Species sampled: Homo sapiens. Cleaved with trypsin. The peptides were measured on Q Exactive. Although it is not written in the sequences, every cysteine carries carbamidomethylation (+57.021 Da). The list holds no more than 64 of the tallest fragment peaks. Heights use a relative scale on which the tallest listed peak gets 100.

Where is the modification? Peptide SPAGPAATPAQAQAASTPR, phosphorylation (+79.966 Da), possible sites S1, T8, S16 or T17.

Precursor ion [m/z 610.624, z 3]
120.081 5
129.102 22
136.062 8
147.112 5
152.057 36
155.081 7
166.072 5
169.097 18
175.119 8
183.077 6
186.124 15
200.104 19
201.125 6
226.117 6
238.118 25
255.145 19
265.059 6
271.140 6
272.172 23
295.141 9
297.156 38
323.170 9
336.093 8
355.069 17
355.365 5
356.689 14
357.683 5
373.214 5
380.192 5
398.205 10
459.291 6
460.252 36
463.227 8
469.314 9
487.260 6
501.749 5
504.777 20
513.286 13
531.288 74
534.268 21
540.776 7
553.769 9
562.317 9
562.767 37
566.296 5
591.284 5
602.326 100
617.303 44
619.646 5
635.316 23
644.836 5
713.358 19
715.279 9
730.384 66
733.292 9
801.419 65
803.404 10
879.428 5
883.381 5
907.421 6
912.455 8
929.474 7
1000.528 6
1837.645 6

With the modification on S1 there is a fit to b2 at 265.059 and b3 at 336.093; with it on T8 there is not. What is seen for y5 at 531.288, y6 at 602.326 and y7 at 730.384 fits S1 and does not fit S16. The ions y5 at 531.288, y6 at 602.326 and y7 at 730.384 fit S1 and not T17. It is on S1, making the peptide S[Phospho]PAGPAATPAQAQAASTPR.

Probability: 0.99
Matched peaks:
mz,ion
602.326,y6
531.288,y5
730.384,y7
801.419,y8
297.156,PAQ internal
460.252,y4
238.118,b3-H3PO4
635.316,b8-H3PO4
272.172,y2
534.268,b7-H3PO4
713.358,y7-NH3
200.104,AQ internal
255.145,y2-NH3
169.097,PA internal
356.689,y7-H2O^2
803.404,b10-H3PO4
398.205,TPAQ internal
323.170,PAGP internal
715.279,b8-H2O
733.292,b8
295.141,b4-H3PO4
463.227,b6-H3PO4
336.093,b3
912.455,y9-NH3
175.119,y1
929.474,y9
155.081,GP internal
540.776,y11-NH3^2
226.117,PAG internal
265.059,b2
271.140,AQA internal